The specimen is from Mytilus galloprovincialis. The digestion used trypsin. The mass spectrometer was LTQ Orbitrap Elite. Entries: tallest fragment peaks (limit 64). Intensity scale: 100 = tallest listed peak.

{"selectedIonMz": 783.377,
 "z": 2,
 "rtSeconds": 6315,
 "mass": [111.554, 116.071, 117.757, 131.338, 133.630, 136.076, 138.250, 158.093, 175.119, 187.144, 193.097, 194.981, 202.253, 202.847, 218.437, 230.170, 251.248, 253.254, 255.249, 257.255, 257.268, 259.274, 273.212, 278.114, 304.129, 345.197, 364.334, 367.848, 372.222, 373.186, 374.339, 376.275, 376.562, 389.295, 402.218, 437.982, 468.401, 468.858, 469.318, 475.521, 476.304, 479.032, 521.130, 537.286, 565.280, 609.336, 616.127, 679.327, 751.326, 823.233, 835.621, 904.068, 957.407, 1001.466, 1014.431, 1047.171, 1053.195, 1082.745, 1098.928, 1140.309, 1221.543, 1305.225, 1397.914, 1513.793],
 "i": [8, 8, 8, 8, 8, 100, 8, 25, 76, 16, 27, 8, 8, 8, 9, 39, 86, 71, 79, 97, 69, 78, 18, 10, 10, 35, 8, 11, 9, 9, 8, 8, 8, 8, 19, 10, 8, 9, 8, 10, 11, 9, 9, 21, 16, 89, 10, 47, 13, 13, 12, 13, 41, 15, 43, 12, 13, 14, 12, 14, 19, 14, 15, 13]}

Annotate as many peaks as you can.
- 175.119: y1
- 609.336: y5
- 1001.466: y8
- 1221.543: y10
- 345.197: b1
- 402.218: b2
- 565.280: b3
- 679.327: b4
- 957.407: b6
- 1014.431: b7
- 158.093: y1-17
- 372.222: y3-17
- 537.286: a3
- 136.076: Imm-Y
- 230.170: cleaved tag

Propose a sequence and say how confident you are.
[+229.1629]-DGYNYDGYTLR [0.99]

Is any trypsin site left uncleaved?
It has none.

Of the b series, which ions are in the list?
b1, b2, b3, b4, b6 and b7.

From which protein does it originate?
Splicing factor, arginine/serine-rich 1/9 (MGAL_10B015778, A0A8B6C5Q8), residues 104 to 114; the same sequence is also encoded elsewhere (other genes: 1).